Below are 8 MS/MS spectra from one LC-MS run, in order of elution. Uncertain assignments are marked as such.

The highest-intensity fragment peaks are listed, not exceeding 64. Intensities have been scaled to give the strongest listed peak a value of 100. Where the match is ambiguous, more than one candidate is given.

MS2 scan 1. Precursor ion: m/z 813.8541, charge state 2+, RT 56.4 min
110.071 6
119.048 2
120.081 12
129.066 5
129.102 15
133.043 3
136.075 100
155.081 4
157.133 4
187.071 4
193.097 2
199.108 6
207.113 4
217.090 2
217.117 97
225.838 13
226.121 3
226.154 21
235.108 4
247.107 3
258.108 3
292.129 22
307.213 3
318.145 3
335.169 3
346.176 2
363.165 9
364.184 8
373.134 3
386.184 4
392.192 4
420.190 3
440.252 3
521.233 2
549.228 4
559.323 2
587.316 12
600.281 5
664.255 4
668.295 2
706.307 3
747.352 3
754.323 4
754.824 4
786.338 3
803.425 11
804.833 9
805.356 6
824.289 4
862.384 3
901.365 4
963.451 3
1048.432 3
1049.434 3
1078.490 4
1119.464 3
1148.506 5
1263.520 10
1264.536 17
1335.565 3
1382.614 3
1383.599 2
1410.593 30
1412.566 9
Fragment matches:
217.117: y2
364.184: y3
803.425: y7
963.451: y8
1078.490: y9
1264.536: y11
1335.565: y12
668.295: y12 2+
129.066: b2
292.129: b3
363.165: b4
420.190: b5
549.228: b6
664.255: b7
824.289: b8
1049.434: b10
1148.506: b11
1263.520: b12
1410.593: b13
754.323: b14 2+
199.108: y2-H2O
346.176: y3-H2O
335.169: a4
392.192: a5
521.233: a6
805.356: p-NH3 2+
187.071: GE internal
207.113: YA-CO internal
226.154: PK internal
235.108: YA internal
258.108: AGE internal
373.134: AGED internal
386.184: C(cam)PK internal
440.252: PKVD internal
587.316: PKVDF internal
120.081: Imm-F
133.043: Imm-C(cam)
136.075: Imm-Y
754.824: b14 2+ isotope
Ranking:
- AGYAGEDC(cam)PKVDFPT | 0.99

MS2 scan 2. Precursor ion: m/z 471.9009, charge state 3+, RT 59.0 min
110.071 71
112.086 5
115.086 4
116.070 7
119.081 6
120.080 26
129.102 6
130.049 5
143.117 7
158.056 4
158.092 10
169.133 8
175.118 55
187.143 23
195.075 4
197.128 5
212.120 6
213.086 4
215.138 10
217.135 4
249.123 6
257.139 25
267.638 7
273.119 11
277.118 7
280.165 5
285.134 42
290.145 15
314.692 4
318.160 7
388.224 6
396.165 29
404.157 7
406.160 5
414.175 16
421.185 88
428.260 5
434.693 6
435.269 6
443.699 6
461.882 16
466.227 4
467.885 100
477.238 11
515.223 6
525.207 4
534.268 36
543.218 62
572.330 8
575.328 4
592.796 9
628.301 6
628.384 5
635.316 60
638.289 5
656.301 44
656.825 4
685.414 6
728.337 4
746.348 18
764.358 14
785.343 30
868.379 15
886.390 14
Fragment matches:
175.118: y1
435.269: y3
572.330: y4
685.414: y5
592.796: y9 2+
656.825: y10 2+
158.092: y1-NH3
213.086: b2-NH3
466.227: p-NH3 3+
110.071: Imm-H
112.086: Imm-R-NH3
120.080: Imm-F
Ranking:
- TQD(-h2o)EC(cam)ILHFLR | 0.50
- TQDE(-h2o)C(cam)ILHFLR | 0.20
These differ only in where the modification sits.

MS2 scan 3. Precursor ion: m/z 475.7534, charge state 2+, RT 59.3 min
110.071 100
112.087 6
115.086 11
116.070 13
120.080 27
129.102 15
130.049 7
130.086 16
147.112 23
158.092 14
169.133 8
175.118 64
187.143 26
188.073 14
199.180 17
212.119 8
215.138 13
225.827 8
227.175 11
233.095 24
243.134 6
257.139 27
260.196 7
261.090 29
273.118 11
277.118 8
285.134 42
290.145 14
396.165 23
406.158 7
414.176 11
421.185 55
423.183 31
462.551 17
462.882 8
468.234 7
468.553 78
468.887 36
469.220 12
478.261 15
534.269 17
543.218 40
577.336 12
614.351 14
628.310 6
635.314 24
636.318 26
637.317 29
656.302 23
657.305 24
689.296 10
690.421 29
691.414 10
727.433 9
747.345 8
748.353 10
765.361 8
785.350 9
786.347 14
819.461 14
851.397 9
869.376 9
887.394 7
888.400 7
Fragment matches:
147.112: y1
260.196: y2
577.336: y5
690.421: y6
819.461: y7
261.090: b2
129.102: y1-H2O
130.086: y1-NH3
233.095: a2
Ranking:
- MELVSMIK | 0.90

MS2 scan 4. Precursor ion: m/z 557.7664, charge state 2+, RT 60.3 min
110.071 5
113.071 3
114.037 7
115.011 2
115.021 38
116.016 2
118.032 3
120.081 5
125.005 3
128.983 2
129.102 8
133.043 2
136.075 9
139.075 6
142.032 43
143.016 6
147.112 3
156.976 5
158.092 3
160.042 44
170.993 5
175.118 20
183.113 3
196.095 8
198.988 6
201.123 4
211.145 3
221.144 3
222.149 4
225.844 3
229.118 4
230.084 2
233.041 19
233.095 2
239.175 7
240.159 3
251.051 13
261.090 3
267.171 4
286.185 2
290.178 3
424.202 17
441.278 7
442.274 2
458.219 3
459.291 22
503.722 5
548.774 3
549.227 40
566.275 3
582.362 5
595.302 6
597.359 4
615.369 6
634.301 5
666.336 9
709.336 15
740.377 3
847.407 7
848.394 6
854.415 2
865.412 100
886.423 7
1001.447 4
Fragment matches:
175.118: y1
595.302: y4
666.336: y5
886.423: y7
1001.447: y8
229.118: b2
158.092: y1-NH3
201.123: a2
120.081: Imm-F
133.043: Imm-C(cam)
136.075: Imm-Y
Ranking:
- LN(deam)GYAFC(cam)IR | 0.65

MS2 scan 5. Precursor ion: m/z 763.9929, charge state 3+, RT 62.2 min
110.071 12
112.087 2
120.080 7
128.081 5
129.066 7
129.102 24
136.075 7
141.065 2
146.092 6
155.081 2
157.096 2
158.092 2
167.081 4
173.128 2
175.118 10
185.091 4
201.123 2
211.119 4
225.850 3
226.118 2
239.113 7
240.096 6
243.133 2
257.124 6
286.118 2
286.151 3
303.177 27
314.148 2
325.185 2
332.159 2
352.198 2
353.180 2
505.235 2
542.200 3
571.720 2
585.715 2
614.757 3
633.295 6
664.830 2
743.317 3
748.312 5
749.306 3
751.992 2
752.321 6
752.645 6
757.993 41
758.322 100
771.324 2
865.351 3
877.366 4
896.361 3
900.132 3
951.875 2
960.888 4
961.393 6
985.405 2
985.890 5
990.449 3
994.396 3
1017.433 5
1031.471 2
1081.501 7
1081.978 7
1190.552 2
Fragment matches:
175.118: y1
303.177: y2
505.235: y4
633.295: y5
748.312: y6
877.366: y7
990.449: y8
1190.552: y10
771.324: y13 2+
896.361: y15 2+
960.888: y16 2+
1017.433: y17 2+
257.124: b2
158.092: y1-NH3
286.151: y2-NH3
951.875: y16-H2O 2+
239.113: b2-H2O
240.096: b2-NH3
352.198: b3-H2O
353.180: b3-NH3
757.993: p-H2O 3+
758.322: p-NH3 3+
173.128: SI-CO internal
201.123: SI internal
243.133: IE internal
112.087: Imm-R-NH3
136.075: Imm-Y
961.393: y16 2+ isotope
Ranking:
- QQIESYPTDSILEDQSDQR with a calcium ion in place of two protons (+37.947 Da) (unlocalised) | 0.90

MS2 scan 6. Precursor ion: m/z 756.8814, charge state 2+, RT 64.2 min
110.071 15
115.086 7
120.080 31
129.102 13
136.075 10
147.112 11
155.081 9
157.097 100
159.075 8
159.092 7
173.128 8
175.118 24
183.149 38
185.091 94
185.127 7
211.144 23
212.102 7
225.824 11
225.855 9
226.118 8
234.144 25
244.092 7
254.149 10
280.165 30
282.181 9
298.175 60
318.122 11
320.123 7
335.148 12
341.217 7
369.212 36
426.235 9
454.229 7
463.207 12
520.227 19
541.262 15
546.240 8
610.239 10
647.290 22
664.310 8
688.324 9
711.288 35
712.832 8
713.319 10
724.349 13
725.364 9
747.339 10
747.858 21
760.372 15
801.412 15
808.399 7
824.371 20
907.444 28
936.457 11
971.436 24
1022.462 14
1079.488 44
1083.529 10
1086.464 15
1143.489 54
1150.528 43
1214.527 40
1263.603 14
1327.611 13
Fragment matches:
147.112: y1
234.144: y2
808.399: y6
936.457: y7
1083.529: y8
159.075: b2
129.102: y1-H2O
254.149: b3-H2O
688.324: b7-NH3
120.080: Imm-F
159.092: Imm-W
Ranking:
- ASLGTFQQM(ox)WISK | 0.65

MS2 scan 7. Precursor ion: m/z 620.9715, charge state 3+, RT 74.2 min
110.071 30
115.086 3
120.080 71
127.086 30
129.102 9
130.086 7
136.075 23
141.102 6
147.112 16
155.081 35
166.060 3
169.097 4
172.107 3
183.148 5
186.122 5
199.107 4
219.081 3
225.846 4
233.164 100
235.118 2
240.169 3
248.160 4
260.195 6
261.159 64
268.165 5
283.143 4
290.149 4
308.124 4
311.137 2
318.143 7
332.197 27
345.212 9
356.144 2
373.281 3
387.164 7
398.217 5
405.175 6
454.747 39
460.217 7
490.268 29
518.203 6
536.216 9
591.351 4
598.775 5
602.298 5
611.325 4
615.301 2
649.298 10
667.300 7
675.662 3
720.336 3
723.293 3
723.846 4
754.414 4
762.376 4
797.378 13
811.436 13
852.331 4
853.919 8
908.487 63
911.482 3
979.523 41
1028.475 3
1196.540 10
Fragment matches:
147.112: y1
248.160: y2
345.212: y3
1196.540: y10
598.775: y10 2+
667.300: y11 2+
723.846: y12 2+
797.378: y13 2+
853.919: y14 2+
155.081: b2
268.165: b3
129.102: y1-H2O
130.086: y1-NH3
127.086: a2
240.169: a3
615.301: p-NH3 3+
356.144: PEE internal
398.217: FIH internal
723.293: PEETEH internal
110.071: Imm-H
120.080: Imm-F
Ranking:
- GPIFIHPEETEHEPTK | 0.99

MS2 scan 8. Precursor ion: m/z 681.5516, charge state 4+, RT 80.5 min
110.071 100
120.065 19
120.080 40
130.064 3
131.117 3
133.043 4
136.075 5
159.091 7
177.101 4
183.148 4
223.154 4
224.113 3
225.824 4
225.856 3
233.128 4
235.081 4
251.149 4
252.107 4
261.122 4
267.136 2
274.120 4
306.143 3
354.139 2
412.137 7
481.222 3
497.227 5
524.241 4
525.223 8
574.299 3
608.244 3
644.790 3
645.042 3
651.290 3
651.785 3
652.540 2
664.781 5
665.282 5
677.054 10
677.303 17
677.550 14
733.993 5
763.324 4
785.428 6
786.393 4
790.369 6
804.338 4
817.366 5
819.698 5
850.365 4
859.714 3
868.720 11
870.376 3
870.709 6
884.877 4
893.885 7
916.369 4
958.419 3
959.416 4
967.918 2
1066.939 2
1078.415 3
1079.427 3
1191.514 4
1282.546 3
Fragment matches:
120.065: y1
267.136: y2
574.299: y5
790.369: y7
1282.546: y11
817.366: y20 3+
870.709: y21 3+
274.120: b2
525.223: b4
916.369: b7
1191.514: b9
664.781: b10 2+
481.222: b11 3+
524.241: b12 3+
850.365: b13 2+
893.885: b14 2+
819.698: b20 3+
868.720: b21 3+
306.143: y3-H2O
884.877: b14-H2O 2+
958.419: b15-H2O 2+
1066.939: b17-NH3 2+
497.227: a4
677.054: p-H2O 4+
677.303: p-NH3 4+
223.154: HI-CO internal
224.113: NH-CO internal
233.128: PY-CO internal
251.149: HI internal
252.107: NH internal
261.122: PY internal
354.139: SEH internal
412.137: C(cam)NH internal
110.071: Imm-H
120.080: Imm-F
133.043: Imm-C(cam)
136.075: Imm-Y
665.282: b10 2+ isotope
677.550: p-NH3 4+ isotope
Ranking:
- IC(cam)NHPYMFQHIEESFSEHLGFT | 0.99

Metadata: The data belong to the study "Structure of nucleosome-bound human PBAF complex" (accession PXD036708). The material is from Homo sapiens. PBAF (expressed in Expi293F cells) mixed 1:1 with acetylated nucleosome plus ADP-BeF3, cross-linked with DSS, acetone precipitated, reduced, alkylated, trypsin digested, C18 desalted; EASY-nLC, Q Exactive DDA, pLink2 analysis. Recorded for this sample: strain: Expi293F; material: purified recombinant PBAF complex bound to acetylated nucleosome; treatment: DSS cross-linking with ADP-BeF3. enzyme=trypsin. Fragment spectra were generated by HCD and measured on Q Exactive.